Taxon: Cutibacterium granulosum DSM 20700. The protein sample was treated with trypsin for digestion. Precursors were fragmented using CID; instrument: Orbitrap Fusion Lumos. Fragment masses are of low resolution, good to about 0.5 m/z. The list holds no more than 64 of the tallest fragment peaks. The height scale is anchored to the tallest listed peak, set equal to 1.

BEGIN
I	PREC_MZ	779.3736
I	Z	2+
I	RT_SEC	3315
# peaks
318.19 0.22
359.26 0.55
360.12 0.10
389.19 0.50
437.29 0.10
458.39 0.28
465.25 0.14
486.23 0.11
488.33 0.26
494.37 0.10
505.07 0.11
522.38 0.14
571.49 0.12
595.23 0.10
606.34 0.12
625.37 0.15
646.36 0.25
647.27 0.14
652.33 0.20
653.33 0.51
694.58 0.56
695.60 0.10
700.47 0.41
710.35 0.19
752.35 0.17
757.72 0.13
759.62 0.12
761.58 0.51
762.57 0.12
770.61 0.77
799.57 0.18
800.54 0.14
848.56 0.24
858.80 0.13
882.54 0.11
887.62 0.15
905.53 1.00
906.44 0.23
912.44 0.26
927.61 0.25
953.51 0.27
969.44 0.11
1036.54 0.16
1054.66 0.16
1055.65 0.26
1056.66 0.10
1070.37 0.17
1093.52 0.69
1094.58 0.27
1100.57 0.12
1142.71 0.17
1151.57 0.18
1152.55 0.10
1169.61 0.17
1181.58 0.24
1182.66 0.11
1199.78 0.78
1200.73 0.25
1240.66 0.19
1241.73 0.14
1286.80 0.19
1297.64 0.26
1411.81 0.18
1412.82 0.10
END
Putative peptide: AVFFGMGSDGTVGANK
Confidence: secure, 99%
Lower-ranked matches: nothing close
Formula: C68H104N18O22S
Theoretical neutral mass: 1556.7293 Da
Explained intensity: 59%
Cleavages seen: 13 of 15
Observed mass: 1556.733 Da
Ion assignments:
b3: 318.19
y4: 389.19
a4: 437.29
b4: 465.25
y5: 488.33
a5: 494.37
b5: 522.38
a6: 625.37
y7: 646.36
y7 M+1: 647.27
b6: 653.33
y14 2+: 694.58
b7: 710.35
y8: 761.58
y8 M+1: 762.57
prec-H2O 2+: 770.61
y9: 848.56
y10: 905.53
y10 M+1: 906.44
b9: 912.44
b10: 969.44
y11: 1036.54
b11: 1070.37
y12: 1093.52
y12 M+1: 1094.58
b12-H2O: 1151.57
b12-H2O M+1: 1152.55
b12: 1169.61
y13: 1240.66
y13 M+1: 1241.73
b14: 1297.64
b15: 1411.81
b15 M+1: 1412.82